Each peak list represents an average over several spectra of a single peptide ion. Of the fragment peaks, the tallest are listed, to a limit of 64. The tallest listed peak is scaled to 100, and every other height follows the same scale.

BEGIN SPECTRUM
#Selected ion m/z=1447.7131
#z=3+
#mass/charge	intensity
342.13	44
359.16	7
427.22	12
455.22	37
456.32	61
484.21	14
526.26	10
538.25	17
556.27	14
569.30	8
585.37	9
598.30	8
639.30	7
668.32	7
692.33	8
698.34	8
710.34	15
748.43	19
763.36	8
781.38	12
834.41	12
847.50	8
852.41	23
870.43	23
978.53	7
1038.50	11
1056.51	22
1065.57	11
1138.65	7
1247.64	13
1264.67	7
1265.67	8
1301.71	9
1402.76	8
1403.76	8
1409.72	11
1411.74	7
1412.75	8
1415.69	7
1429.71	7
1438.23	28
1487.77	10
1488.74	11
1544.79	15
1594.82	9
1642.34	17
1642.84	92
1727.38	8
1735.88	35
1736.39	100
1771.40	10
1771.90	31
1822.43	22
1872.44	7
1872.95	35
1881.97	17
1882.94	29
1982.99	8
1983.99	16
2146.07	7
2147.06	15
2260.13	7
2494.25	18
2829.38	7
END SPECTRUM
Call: AAPDEITTAWPVN[Deamidated]VGPLNPHLYTPN[Deamidated]QMFAQSMVYEPLVK (0.98)
Molecular formula: C199H298N46O59S2 | Monoisotopic mass: 4340.1174 Da | Explained intensity: 66% | Protein match: Nickel-binding periplasmic protein (nikA, P33590) | Position in protein: 23-61 | Taxon: Escherichia coli | Residues whose order the peaks leave open: A1-E5, V12-N13, P16-N18, P19-H20, P24-M27, A29-Q30, P36-K39
What each peak is: 342.13 internal-PDE, 455.22 internal-PDEI, 456.32 y4, 484.21 b5, 556.27 internal-PDEIT, 585.37 y5, 698.34 b7, 748.43 y6, 781.38 b8-H2O, 847.50 y7, 852.41 b9-H2O, 870.43 b9, 978.53 y8, 1038.50 b10-H2O, 1056.51 b10, 1065.57 y9, 1247.64 y21^2, 1264.67 y11, 1265.67 y11 isotope, 1409.72 y24^2, 1411.74 y12, 1412.75 y12 isotope, 1429.71 y25-NH3^2, 1438.23 y25^2, 1487.77 y26^2, 1594.82 y28^2, 1727.38 y30-H2O^2, 1736.39 y30^2, 1771.90 y31^2, 1822.43 y32^2, 1872.95 y33^2, 1882.94 y16, 1982.99 b36-H2O^2, 1983.99 y17, 2147.06 y18, 2260.13 y19, 2494.25 y21

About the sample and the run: The sample was prepared from Escherichia coli. Fragmentation: HCD.